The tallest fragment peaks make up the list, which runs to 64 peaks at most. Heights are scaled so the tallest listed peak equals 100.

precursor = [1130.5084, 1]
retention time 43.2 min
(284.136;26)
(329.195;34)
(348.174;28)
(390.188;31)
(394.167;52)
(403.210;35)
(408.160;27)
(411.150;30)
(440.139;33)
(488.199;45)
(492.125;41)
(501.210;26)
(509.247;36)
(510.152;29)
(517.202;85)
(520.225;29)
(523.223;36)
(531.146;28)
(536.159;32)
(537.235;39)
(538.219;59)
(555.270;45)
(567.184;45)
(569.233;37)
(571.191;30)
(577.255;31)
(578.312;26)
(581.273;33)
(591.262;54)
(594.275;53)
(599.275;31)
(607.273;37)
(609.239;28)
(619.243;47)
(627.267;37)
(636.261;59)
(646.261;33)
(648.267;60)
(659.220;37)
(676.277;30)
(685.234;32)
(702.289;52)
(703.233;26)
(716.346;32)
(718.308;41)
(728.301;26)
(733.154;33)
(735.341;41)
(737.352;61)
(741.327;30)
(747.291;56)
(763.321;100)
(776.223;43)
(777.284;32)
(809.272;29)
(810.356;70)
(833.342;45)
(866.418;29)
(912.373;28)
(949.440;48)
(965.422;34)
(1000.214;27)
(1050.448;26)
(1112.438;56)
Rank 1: TYESIFSHF, probability 0.99
PTMs: none
Chemical formula: C54H71N11O16
Matched intensity: 16%
Backbone bonds with an ion: 5 of 8
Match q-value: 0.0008
Stretches of unproven order: T1-Y2, S4-I5, S7-H8
Peak identities: 390.188 is y(3); 537.235 is y(4); 737.352 is y(6); 866.418 is y(7); 394.167 is b(3); 594.275 is b(5); 741.327 is b(6); 965.422 is b(8); 810.356 is b(7)-H2O

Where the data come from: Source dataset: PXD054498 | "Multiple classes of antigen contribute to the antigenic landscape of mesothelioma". The sample was obtained from Homo sapiens. Proteolytic digestion was not part of the sample preparation. Instrument | Bruker Daltonics timsTOF series.